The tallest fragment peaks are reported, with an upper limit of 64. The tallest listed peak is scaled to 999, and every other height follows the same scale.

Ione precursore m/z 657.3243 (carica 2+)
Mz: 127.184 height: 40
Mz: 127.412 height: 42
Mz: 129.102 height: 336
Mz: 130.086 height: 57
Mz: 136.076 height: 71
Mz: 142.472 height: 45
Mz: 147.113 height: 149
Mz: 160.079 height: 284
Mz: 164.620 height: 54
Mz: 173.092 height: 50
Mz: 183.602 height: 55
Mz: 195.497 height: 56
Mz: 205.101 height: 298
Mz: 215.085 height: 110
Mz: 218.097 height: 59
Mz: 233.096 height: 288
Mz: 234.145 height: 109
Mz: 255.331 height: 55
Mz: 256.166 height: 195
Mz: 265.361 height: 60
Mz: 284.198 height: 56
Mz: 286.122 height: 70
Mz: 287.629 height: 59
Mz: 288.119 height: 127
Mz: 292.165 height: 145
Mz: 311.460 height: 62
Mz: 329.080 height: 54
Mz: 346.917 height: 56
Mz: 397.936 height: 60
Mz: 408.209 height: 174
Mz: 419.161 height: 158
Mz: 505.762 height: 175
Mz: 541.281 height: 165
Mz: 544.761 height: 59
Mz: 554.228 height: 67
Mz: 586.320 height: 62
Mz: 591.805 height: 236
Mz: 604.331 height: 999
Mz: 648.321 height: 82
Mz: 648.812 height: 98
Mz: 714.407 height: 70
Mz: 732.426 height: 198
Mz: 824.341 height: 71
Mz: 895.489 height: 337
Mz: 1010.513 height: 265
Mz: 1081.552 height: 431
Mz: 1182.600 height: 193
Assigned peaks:
147.113,y1 +K
234.145,y2 +S
408.209,y4 +SS
604.331,y6 +PV
732.426,y7 +K
895.489,y8 +Y
1010.513,y9 +D
505.762,y9^2
1081.552,y10 +A
541.281,y10^2
1182.600,y11 +T
591.805,y11^2
233.096,b2 +MT
419.161,b4 +AD
129.102,y1-H2O
130.086,y1-NH3
586.320,y6-H2O
215.085,b2-H2O
286.122,b3-H2O
205.101,a2
648.321,precursor-H2O^2
648.812,precursor-NH3^2
173.092,internal TA
288.119,internal TAD
292.165,internal YK
136.076,imm(Y)
Top candidate: MTADYKPVSSSK, very high
Mods: none; Theoretical neutral mass: 1312.6333 Da; Error: +0.6 ppm; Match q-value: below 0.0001; Protein: Thioesterase superfamily protein (Fjoh_0067, A5FNW8); Protein positions: 1-12; Measured neutral mass: 1312.634 Da; Order taken from the database: P7-V8

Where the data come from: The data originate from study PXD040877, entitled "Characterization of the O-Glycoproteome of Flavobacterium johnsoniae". The sample analysed here came from Flavobacterium johnsoniae UW101. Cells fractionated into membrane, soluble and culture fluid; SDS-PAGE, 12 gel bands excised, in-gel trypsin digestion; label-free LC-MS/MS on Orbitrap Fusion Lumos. Conditions of this sample: strain: UW101; extract: SDS-PAGE gel bands, trypsin digest. Digestion enzyme: trypsin. Spectra from Orbitrap Fusion Lumos.